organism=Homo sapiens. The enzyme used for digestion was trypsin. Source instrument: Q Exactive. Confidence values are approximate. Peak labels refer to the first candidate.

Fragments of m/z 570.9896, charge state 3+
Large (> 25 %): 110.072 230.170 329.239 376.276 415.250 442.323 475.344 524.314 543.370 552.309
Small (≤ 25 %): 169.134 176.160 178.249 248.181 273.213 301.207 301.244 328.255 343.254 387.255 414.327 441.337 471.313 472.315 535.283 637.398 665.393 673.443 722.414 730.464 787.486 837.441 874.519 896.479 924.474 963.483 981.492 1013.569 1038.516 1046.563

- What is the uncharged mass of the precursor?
  Using (m/z − 1.00728) × 3, the mass is 1709.947 Da.

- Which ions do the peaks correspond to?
  552.31: b3, 415.25: b2, 524.31: a3, 376.28: y1, 230.17: cleaved tag, 110.07: immonium H, 475.34: y2, 837.44: b6, 665.39: b4, 301.21: b1, 722.41: b5, 387.26: a2, 1038.52: b9, 637.40: a4, 963.48: b8-H2O, 535.28: b3-NH3, 896.48: a7, 787.49: y6, 981.49: b8, 924.47: b7, 874.52: y7, 730.46: y5, 273.21: a1, 673.44: y4, 1046.56: y9

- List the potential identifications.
  [+229.1629]-ANHLGDSGGTPVK[+229.1629]
Match probability: 99%
Also possible: none close

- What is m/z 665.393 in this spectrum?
  For m/z 665.393, the assignment is b4: the first 4 residues (ANHL), charge 1+.

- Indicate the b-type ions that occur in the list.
  b1, b2, b3, b4, b5, b6, b7, b8 and b9.

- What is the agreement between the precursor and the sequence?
  Taking 570.9895 as the calculated m/z, the error equals +0.2 ppm.

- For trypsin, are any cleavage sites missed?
  None were missed.